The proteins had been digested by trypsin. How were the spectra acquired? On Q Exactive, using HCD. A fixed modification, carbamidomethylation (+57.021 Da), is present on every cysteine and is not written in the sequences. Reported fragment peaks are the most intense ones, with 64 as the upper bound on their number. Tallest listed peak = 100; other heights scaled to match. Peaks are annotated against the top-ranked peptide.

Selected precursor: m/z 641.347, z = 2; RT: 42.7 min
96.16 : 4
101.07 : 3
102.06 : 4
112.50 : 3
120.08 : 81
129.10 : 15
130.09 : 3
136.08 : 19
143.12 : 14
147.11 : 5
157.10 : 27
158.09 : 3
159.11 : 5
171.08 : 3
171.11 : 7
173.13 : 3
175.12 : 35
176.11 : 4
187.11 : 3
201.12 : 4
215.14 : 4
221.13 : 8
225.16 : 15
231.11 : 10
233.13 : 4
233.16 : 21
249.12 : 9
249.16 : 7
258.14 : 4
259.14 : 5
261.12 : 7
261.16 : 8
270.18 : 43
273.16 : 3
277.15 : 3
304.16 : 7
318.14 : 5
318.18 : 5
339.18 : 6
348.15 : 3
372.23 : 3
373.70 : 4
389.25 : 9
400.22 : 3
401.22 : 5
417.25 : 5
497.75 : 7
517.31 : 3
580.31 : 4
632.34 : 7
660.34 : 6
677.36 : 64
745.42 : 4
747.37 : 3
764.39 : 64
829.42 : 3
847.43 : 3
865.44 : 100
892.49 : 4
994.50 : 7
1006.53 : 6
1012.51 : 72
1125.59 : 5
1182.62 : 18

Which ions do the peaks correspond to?
175.12 y1 +R | 304.16 y2 +E | 580.31 y4 +YL | 677.36 y5 +P | 339.18 y5^2 | 764.39 y6 +S | 1012.51 y8 +FT | 1125.59 y9 +L | 1182.62 y10 +G | 157.10 b2 +VG | 270.18 b3 +L | 417.25 b4 +F | 865.44 b8 | 158.09 y1-NH3 | 400.22 y3-NH3 | 660.34 y5-NH3 | 747.37 y6-NH3 | 373.70 y6-H2O^2 | 994.50 y8-H2O | 497.75 y8-H2O^2 | 847.43 b8-H2O | 129.10 a2 | 389.25 a4 | 632.34 prec-H2O^2 | 143.12 int. GL-CO | 171.11 int. GL | 221.13 int. FT-CO | 231.11 int. FT-H2O | 233.13 int. PY-CO | 233.16 int. LF-CO | 249.12 int. FT | 249.16 int. YL-CO | 261.12 int. PY | 261.16 int. LF | 277.15 int. YL | 318.18 int. GLF | 348.15 int. SPY | 102.06 Imm-E | 120.08 Imm-F | 136.08 Imm-Y

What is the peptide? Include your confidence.
VGLFTSPYLER (0.99)

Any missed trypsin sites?
The peptide contains none.

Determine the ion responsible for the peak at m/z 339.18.
m/z 339.18 represents y5^2, namely the last 5 residues (PYLER), charge 2+.